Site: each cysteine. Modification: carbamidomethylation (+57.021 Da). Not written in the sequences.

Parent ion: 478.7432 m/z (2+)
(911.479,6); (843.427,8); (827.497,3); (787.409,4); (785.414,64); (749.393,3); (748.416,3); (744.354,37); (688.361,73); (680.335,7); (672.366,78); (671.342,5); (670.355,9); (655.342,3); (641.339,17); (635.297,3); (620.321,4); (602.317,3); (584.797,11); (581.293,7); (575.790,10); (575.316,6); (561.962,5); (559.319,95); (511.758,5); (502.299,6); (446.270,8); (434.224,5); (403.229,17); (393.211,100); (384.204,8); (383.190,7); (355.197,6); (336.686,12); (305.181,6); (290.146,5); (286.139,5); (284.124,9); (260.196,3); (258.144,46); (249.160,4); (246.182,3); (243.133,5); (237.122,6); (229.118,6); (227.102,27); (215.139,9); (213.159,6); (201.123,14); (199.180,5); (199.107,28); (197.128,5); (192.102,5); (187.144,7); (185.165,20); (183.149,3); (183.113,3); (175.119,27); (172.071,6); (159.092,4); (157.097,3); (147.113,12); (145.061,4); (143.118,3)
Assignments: 157.097: internal-GV; 172.071: b2; 175.119: y1; 185.165: internal-VI-CO; 199.107: internal-PE-CO; 201.123: internal-ID-CO; 213.159: internal-VI; 227.102: internal-PE; 229.118: internal-ID; 284.124: internal-PEG; 286.139: internal-EGV; 290.146: y2; 383.190: internal-PEGV; 384.204: y7-H2O++; 393.211: y7++; 403.229: y3; 502.299: y4; 559.319: y5; 670.355: y6-H2O; 688.361: y6; 785.414: y7
What it could be:
- [+43.0058]-GAPEGVIDR [0.99]
Precursor error: -0.5 ppm
Matched intensity: 58%
Bond coverage: 7 of 8
Observed mass: 955.472 Da
Stretches of unproven order: G1-A2

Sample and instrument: The sample is from Homo sapiens. The sample: strain: NB4; material: cells; medium: RPMI-1640; method: label-free nanoLC-MS/MS, Q Exactive, Top10 HCD. Digest: trypsin. Fragmentation by HCD.